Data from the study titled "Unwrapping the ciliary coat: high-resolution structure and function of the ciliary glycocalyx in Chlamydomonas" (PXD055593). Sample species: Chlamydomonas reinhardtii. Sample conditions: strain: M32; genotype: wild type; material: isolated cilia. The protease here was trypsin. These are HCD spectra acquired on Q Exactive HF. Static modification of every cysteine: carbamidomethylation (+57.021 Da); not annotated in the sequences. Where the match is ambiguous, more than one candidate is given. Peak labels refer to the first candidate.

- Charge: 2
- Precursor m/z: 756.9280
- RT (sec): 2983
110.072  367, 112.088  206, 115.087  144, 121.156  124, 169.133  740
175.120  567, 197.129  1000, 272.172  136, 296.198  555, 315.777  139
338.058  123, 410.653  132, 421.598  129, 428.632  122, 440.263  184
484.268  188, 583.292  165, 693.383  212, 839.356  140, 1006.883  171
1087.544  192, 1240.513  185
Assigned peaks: 175.120 [y1 +R]; 272.172 [y2 +P]; 440.263 [y4 +PA]; 197.129 [b2 +PV]; 296.198 [b3 +V]; 693.383 [y6-NH3]; 1087.544 [y9-NH3]; 169.133 [a2]; 110.072 [imm. H]; 112.088 [imm. R-NH3]
Peptide: PVVIHQENRPAPR, probability 0.90
Intensity explained: 70%; Bond coverage: 5 of 12; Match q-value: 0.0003; Protein: Ion transport domain-containing protein (CHLRE_10g434600v5, A0A2K3DA34); Species: Chlamydomonas reinhardtii; Observed mass: 1511.841 Da